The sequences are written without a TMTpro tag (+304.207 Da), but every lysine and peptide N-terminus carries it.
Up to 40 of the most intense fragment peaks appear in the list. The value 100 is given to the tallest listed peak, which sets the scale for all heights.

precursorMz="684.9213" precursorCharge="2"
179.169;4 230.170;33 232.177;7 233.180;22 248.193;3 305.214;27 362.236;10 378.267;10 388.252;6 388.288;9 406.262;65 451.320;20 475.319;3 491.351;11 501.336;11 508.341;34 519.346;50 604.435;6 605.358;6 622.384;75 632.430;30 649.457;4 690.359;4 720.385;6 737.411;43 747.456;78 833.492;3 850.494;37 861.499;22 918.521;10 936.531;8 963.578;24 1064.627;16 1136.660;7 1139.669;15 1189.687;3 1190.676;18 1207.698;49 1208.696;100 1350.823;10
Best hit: TILN(+0.98)NGK [0.99]
PTMs: deamidation on N4 | Molecular formula: C48[13C]14H107N11[15N]4O18 | Monoisotopic mass: 1367.8270 Da | Mass error: +0.8 ppm | Intensity explained: 63% | Cleavages seen: 6 of 6 | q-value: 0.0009 | Protein match: Carbonic anhydrase 3 (Ca3, P16015) | Residues: 58-64 | Protein's organism: Mus musculus | Observed mass: 1367.828 Da | Order not shown by the fragments: none
Marked peaks: intact tag 305.214 | a1 378.267 | b1 406.262 | y1 451.320 | a2 491.351 | b2-H2O 501.336 | y2 508.341 | b2 519.346 | a3 604.435 | y3-NH3 605.358 | y3 622.384 | b3 632.430 | y4-NH3 720.385 | y4 737.411 | b4 747.456 | y5 850.494 | b5 861.499 | b6 918.521 | y6 963.578

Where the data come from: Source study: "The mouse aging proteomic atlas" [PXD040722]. The sample under study is from Mus musculus. Sample details: strain: C57BL/6J; genotype: wild type; mixed in run: ages 6, 15, 24 and 30 months. The proteins were cleaved with trypsin. Recorded on Orbitrap Fusion Lumos.